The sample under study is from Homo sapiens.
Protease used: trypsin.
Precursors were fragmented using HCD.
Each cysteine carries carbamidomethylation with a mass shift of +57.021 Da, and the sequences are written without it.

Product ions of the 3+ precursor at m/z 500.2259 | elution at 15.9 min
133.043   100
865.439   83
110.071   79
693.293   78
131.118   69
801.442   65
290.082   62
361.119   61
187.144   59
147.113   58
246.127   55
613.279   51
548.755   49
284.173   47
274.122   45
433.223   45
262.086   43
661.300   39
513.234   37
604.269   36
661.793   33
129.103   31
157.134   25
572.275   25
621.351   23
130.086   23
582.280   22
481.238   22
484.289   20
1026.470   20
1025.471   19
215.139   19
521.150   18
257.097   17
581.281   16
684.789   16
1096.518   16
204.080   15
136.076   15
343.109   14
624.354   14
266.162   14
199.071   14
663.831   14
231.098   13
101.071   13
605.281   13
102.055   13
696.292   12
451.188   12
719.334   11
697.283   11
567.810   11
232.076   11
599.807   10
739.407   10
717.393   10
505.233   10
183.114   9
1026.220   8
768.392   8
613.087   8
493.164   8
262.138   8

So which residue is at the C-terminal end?
Lysine, i.e. K.

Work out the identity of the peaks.
147.113 y1 | 284.173 y2 | 484.289 y4 | 621.351 y5 | 768.392 y6 | 865.439 y7 | 433.223 y7++ | 1025.471 y8 | 513.234 y8++ | 1096.518 y9 | 548.755 y9++ | 613.279 y10++ | 693.293 y11++ | 274.122 b2 | 129.103 y1-H2O | 130.086 y1-NH3 | 266.162 y2-H2O | 801.442 y7-CH4SO | 481.238 y8-CH4SO++ | 581.281 y10-CH4SO++ | 604.269 y10-H2O++ | 661.300 y11-CH4SO++ | 684.789 y11-NH3++ | 246.127 a2 | 204.080 internal-AC-CO | 232.076 internal-AC | 262.086 internal-CE-CO | 290.082 internal-CE | 343.109 internal-CEA-H2O | 361.119 internal-CEA | 521.150 internal-CEAC | 719.334 internal-PM[Oxidation]HSLH | 102.055 immonium E | 110.071 immonium H | 133.043 immonium C(cam) | 1026.470 y8 isotope

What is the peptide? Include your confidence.
LCEACPM[Oxidation]HSLHK
Chance of being right: 99%

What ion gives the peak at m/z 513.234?
What appears at m/z 513.234 is y8++, namely the last 8 residues (CPMHSLHK), charge 2+.

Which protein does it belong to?
TBC1 domain family member 4 (TBC1D4, O60343), residues 452 to 463.

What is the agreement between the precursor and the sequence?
+2.1 ppm, based on a calculated m/z of 500.2248.

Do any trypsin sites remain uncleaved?
No, none.